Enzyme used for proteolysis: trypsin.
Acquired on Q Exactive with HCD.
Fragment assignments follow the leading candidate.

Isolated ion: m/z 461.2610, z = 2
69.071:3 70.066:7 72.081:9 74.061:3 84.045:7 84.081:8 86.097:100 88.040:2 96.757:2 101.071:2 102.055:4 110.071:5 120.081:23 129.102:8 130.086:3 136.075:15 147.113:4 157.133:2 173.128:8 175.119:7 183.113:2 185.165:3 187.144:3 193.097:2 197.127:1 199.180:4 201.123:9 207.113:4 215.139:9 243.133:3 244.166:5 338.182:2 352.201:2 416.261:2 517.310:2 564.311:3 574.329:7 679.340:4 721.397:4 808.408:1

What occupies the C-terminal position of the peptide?
Arginine [R].

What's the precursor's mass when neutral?
920.507 Da, i.e. (m/z − 1.00728) × 2.

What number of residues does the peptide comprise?
Peptide length = 9 residues.

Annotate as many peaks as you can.
175.12 -> y1 +R, 416.26 -> y4 +AGL, 517.31 -> y5 +T, 574.33 -> y6 +G, 721.40 -> y7 +F, 201.12 -> b2 +LS, 352.20 -> y7-18^2, 183.11 -> b2-18, 173.13 -> a2, 74.06 -> imm. T, 86.10 -> imm. L/I, 120.08 -> imm. F

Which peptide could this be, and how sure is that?
LSFGTAGLR, very high